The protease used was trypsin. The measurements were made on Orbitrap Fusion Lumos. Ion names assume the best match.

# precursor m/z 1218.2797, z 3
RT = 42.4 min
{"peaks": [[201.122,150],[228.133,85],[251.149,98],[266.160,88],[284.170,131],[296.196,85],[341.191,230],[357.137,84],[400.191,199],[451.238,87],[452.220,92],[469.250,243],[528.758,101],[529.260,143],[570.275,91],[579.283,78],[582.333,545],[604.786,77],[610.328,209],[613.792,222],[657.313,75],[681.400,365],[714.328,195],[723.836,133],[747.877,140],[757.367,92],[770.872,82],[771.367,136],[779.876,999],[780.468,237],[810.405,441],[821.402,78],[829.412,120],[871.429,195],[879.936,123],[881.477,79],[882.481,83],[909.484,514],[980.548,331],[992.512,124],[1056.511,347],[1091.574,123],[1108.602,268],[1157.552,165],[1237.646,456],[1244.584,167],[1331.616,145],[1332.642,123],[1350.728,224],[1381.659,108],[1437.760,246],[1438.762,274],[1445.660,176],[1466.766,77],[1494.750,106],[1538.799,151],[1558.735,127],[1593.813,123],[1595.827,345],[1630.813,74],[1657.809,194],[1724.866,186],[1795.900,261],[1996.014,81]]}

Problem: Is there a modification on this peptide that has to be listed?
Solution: Yes, this peptide has deamidation on N1 and oxidation on M10.

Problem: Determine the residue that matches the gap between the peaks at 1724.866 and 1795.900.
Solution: The spacing comes out at 71.034. That corresponds to alanine (A), residue mass 71.037.

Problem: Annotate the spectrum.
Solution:
y2+ +HK	284.170
y3+ +G	341.191
y4+ +Q	469.250
y5+ +L	582.333
y6+ +V	681.400
y7+ +V	780.468
y9+ +AE	980.548
y10+ +Q	1108.602
y11+ +E	1237.646
y12+ +L	1350.728
y13+ +S	1437.760
y14+ +T	1538.799
y15+ +G	1595.827
y16+ +E	1724.866
y17+ +A	1795.900
y19+ +TV	1996.014
b4+	400.191
b6+ +PI	610.328
b8+ +AE	810.405
b10+ +VM[+15.9949]	1056.511
b10++	528.758
b11+ +T	1157.552
b11++	579.283
b12+ +S	1244.584
b13+ +S	1331.616
b14+ +N	1445.660
b15+ +L	1558.735
b15++	779.876
b16+ +V	1657.809
b16++	829.412
b17++ +T	879.936
y2-H2O+	266.160
y4-H2O+	451.238
y4-NH3+	452.220
y10-NH3+	1091.574
b10-CH4SO+	992.512
b11-H2O++	570.275
b12-H2O++	613.792
b13-H2O++	657.313
b14-CH4SO+	1381.659
b14-H2O++	714.328
b15-CH4SO+	1494.750
b15-H2O++	770.872
b15-NH3++	771.367
b16-CH4SO+	1593.813
b17-NH3++	871.429
internal VT	201.122
internal NL	228.133
y13+ iso1	1438.762

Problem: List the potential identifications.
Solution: N[+0.9840]GARPIAEVM[+15.9949]TSSNLVTVAEGTSLEQAEVVLQGHK
Probability: 95%
Runners-up: -

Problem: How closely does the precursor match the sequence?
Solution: Calculation gives m/z 1218.2877, hence an error of -6.6 ppm.

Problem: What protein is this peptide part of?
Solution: Inosine-5'-monophosphate dehydrogenase (guaB, A5FHS6), residues 148 to 182.